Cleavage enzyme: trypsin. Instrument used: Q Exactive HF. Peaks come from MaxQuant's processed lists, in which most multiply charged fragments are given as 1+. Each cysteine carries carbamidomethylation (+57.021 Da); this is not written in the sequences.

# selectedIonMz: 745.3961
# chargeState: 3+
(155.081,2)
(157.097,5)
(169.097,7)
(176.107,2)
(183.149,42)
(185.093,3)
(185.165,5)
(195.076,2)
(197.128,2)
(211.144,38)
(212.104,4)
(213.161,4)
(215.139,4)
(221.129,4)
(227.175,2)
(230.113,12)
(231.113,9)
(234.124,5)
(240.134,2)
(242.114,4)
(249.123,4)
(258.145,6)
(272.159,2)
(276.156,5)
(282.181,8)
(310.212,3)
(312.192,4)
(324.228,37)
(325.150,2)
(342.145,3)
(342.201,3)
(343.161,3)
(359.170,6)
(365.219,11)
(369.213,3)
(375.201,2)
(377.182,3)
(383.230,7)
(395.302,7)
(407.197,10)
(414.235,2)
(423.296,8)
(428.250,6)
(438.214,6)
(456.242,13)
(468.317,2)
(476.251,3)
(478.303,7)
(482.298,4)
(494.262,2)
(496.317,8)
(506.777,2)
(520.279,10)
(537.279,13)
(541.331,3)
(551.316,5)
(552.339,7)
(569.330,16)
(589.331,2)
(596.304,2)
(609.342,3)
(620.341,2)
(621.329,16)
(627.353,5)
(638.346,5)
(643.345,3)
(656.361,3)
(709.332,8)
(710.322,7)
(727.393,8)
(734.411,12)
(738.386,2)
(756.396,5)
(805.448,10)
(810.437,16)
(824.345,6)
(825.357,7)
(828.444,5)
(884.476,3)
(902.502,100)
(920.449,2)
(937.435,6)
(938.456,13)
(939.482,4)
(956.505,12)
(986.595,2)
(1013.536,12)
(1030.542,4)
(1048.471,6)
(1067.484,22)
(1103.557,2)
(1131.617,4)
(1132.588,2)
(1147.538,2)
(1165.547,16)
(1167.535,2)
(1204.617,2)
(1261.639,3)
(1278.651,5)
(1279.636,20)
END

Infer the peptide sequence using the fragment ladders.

In neutral form, the 3+ precursor at m/z 745.3961 has a mass of 2233.166 Da.

y ions, from the C-terminus, starting at water plus a proton (19.018):
y2 276.156: +257.138 = possibly E + K, or R + T (order not shown)
y3 407.197: +131.041 = M
y4 520.279: +113.082 = L/I
y5 621.329: +101.050 = T
y6 734.411: +113.082 = L/I
y7 805.448: +71.037 = A
y8 902.502: +97.054 = P
y9 1030.542: +128.040 = Q
What is left from the last y ion to MH+: 1203.63 = residues not identified by this step

The b ions, taken from the N-terminus, build up from a proton (1.007):
b2 185.093: +184.086 = possibly P + S (order not shown)
b4 343.161: +158.068 = possibly A + S, or G + T (order not shown)
b5 456.242: +113.081 = L/I
b6 569.330: +113.088 = L/I
b7 656.361: +87.031 = S
b8 727.393: +71.032 = A
b9 828.444: +101.051 = T
b10 956.505: +128.061 = Q
b11 1103.557: +147.052 = F
b12 1204.617: +101.060 = T

Sequence with mass gaps: <184.086><158.068>LLSATQFTQPALTLM<257.138>. I and L are not distinguished.

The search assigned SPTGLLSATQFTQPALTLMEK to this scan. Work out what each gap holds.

Gap 184.086 -> SP (184.085)
Gap 158.068 -> TG (158.069)
Gap 257.138 -> EK (257.138)
The whole peptide comes to 2233.166 Da, against 2233.166 measured.

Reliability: 99%
Assigned peaks: 276.156 y2, 407.197 y3, 520.279 y4, 621.329 y5, 734.411 y6, 805.448 y7, 902.502 y8, 1030.542 y9, 1131.617 y10, 185.093 b2, 343.161 b4, 456.242 b5, 569.330 b6, 656.361 b7, 727.393 b8, 828.444 b9, 956.505 b10, 1103.557 b11, 1204.617 b12, 884.476 y8-H2O, 1013.536 y9-NH3, 506.777 y9-H2O++, 1261.639 y11-NH3, 325.150 b4-H2O, 551.316 b6-H2O, 638.346 b7-H2O, 810.437 b9-H2O, 939.482 b10-NH3, 157.097 a2, 258.145 a3, 428.250 a5, 541.331 a6, 272.159 internal TGL, 282.181 internal PAL, 359.170 internal TQF-H2O, 369.213 internal PTGL, 377.182 internal TQF, 383.230 internal PALT, 482.298 internal PTGLL, 627.353 internal PALTLM